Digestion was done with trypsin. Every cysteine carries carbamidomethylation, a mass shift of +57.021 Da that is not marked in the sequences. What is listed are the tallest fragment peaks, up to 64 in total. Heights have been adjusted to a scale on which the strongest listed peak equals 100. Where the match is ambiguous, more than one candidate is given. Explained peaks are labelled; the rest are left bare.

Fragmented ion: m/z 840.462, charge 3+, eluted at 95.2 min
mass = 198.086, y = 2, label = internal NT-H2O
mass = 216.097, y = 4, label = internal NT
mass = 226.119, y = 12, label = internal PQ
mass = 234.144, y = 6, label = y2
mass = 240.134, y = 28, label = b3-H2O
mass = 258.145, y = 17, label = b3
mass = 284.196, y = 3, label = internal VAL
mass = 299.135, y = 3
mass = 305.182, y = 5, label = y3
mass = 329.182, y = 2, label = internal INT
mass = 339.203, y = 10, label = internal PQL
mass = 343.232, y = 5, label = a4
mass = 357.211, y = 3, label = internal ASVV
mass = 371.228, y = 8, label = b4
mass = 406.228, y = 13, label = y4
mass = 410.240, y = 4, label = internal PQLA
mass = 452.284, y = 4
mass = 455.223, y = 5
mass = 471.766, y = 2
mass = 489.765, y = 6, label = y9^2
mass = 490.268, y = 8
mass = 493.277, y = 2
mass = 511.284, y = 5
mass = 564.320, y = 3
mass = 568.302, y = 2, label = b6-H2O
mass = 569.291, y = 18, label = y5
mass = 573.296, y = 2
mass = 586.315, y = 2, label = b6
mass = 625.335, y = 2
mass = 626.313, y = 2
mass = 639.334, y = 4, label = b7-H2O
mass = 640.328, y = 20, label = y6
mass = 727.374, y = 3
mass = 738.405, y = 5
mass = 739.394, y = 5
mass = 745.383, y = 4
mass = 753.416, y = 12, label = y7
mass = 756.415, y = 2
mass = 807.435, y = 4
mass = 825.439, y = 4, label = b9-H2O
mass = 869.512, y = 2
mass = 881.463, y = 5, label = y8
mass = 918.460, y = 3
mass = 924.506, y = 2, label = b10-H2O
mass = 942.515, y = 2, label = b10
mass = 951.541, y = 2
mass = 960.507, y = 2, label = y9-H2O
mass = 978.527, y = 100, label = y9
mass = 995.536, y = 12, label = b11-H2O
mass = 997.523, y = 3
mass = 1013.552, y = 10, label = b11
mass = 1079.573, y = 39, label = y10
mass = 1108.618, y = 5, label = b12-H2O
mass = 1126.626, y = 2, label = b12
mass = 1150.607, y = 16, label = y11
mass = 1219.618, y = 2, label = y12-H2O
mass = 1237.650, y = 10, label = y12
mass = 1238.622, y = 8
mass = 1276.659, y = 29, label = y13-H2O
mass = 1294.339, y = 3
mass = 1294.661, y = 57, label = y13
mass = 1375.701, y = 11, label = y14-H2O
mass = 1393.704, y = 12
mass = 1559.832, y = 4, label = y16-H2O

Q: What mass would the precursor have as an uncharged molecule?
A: Subtract 1.00728 from the m/z and multiply the result by 3: 2518.364 Da.

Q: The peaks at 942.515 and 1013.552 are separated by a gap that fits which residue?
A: That is a gap of 71.037, so it matches alanine (A) (residue mass 71.037).

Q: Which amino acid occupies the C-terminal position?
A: K, lysine.

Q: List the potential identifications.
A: GSIINTASVVALVGSATPQLAYTASK
ID confidence: 95%

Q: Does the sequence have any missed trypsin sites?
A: Missed sites: 0.

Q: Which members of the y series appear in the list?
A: y2, y3, y4, y5, y6, y7, y8, y9, y10, y11, y12 and y13.

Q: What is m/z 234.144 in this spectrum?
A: The m/z 234.144 peak is y2, meaning the last 2 residues (SK), charge 1+.